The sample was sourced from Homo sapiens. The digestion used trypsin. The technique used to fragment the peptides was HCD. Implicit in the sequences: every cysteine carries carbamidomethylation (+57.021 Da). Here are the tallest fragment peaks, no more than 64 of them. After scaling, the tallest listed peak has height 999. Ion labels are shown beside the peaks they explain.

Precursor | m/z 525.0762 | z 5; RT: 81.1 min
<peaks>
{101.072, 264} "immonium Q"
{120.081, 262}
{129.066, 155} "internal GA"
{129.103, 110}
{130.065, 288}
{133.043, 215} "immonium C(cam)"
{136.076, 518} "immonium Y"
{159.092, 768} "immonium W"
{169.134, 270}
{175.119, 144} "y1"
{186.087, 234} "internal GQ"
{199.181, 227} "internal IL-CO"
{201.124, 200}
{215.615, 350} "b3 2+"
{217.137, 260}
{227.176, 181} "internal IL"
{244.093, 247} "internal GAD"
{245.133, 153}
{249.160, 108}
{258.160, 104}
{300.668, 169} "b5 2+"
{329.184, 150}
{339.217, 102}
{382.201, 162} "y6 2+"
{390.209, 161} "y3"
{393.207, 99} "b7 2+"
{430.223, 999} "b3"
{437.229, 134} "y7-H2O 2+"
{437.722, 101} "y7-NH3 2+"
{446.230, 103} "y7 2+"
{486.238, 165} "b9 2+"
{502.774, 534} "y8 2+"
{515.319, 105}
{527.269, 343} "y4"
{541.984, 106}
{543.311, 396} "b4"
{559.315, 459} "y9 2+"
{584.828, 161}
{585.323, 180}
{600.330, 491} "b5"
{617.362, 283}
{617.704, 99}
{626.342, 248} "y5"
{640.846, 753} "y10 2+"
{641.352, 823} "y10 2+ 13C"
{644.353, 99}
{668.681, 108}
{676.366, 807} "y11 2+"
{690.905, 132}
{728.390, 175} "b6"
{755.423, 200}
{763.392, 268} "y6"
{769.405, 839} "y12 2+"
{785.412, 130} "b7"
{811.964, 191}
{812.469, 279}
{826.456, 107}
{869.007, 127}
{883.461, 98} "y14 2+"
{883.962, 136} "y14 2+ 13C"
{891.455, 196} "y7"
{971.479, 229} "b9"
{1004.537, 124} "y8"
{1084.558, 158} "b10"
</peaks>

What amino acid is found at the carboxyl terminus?
Arginine, i.e. R.

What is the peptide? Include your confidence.
RLCLGQGADIWAYILQHVHSQR
Assignment confidence: very high